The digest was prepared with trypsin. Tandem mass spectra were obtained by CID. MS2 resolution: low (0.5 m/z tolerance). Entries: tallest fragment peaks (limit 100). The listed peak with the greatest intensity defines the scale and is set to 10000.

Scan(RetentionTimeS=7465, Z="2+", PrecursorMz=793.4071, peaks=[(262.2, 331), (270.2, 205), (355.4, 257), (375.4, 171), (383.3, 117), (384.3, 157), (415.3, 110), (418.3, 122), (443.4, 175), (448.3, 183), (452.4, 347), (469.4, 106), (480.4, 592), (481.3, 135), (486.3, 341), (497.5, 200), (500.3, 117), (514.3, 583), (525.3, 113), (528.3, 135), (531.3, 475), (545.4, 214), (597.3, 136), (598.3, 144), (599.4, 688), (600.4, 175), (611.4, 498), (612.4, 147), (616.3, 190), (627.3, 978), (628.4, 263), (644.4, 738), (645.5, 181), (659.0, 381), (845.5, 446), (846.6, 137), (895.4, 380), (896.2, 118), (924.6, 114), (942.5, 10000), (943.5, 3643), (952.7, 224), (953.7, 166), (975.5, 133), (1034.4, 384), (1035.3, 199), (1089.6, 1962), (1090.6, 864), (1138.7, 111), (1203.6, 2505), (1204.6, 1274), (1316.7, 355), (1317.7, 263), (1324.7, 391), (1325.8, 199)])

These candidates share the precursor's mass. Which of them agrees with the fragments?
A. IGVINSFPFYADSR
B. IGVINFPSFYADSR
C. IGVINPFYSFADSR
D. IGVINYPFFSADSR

B, that is, IGVINFPSFYADSR. Matches among the b and y ions: 14 for A, 17 for B, 13 for C and 13 for D.

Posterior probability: 99%
Identified fragments:
262.2  y_2
270.2  b_3
355.4  a_4
480.4  b_5-NH3
481.3  b_5-NH3 13C
497.5  b_5
545.4  y_9++
611.4  y_5
612.4  y_5 13C
627.3  b_6-NH3
628.4  b_6-NH3 13C
644.4  b_6
645.5  b_6 13C
659.0  y_11++
845.5  y_7
846.6  y_7 13C
942.5  y_8
943.5  y_8 13C
1089.6  y_9
1090.6  y_9 13C
1138.7  b_10
1203.6  y_10
1204.6  y_10 13C
1316.7  y_11
1317.7  y_11 13C
1324.7  b_12
1325.8  b_12 13C